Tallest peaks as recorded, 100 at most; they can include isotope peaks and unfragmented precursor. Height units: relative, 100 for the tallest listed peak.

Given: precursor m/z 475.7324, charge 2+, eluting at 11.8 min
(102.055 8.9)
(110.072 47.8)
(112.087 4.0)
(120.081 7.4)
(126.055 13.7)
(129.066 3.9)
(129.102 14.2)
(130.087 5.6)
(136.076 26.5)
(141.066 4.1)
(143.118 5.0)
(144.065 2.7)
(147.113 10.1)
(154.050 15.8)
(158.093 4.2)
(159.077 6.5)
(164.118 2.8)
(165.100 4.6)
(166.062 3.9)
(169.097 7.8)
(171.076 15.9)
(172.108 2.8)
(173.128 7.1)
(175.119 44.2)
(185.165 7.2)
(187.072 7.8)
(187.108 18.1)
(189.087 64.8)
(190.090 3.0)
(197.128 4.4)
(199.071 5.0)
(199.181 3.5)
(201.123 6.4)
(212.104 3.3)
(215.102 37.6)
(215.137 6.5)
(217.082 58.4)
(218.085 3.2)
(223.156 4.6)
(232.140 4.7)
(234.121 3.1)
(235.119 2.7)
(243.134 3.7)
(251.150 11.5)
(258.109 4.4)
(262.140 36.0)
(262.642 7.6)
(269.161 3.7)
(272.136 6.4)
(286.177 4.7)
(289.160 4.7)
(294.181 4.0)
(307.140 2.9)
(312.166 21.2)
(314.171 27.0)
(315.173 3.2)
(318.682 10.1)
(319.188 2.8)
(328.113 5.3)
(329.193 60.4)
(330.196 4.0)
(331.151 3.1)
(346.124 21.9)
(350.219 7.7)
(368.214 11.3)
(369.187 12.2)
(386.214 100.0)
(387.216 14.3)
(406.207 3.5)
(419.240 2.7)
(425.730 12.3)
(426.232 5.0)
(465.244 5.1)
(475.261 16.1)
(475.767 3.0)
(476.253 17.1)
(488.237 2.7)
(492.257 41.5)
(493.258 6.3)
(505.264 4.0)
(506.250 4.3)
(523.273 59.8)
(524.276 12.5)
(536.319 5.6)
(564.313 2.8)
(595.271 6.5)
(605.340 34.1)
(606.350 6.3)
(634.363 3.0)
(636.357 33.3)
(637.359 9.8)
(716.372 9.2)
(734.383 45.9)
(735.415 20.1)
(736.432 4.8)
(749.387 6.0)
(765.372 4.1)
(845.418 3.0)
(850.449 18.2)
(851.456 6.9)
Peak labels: 102.06 = immonium E, 112.09 = immonium R-NH3, 136.08 = immonium Y, 158.09 = y(1)-NH3, 175.12 = y(1), 189.09 = a(2), 190.09 = a(2) isotope, 199.07 = b(2)-H2O, 217.08 = b(2), 218.09 = b(2) isotope, 232.14 = y(2), 312.17 = y(3)-NH3, 328.11 = b(3)-H2O, 329.19 = y(3), 330.20 = y(3) isotope, 346.12 = b(3), 492.26 = y(4), 493.26 = y(4) isotope, 605.34 = y(5), 716.37 = y(6)-H2O, 734.38 = y(6), 845.42 = y(7)-H2O
ID: SEELYPGR
ID confidence: 99%
Lower-ranked matches: nothing close
Mods: none | Elemental formula: C41H63N11O15 | Precursor error: -0.3 ppm | Explained intensity: 36% | Backbone bonds with an ion: 6 of 7 | Source protein: Pyruvate kinase 1 (CDC19, P00549) | Organism: Saccharomyces cerevisiae | Precursor neutral mass: 949.450 Da | Order taken from the database: S1-E2

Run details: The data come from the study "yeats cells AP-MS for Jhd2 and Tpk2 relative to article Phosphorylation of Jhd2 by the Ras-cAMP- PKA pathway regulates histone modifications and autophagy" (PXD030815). The sample was taken from Saccharomyces cerevisiae. Conditions of this sample: material: affinity-purified protein complexes from cell lysate; medium: YPD rich medium; time: grown to OD600 1.0; extract: anti-FLAG or IgG bead affinity purification, on-bead trypsin digest. The protease used was trypsin. Note that the data were acquired on Q Exactive HF with HCD fragmentation.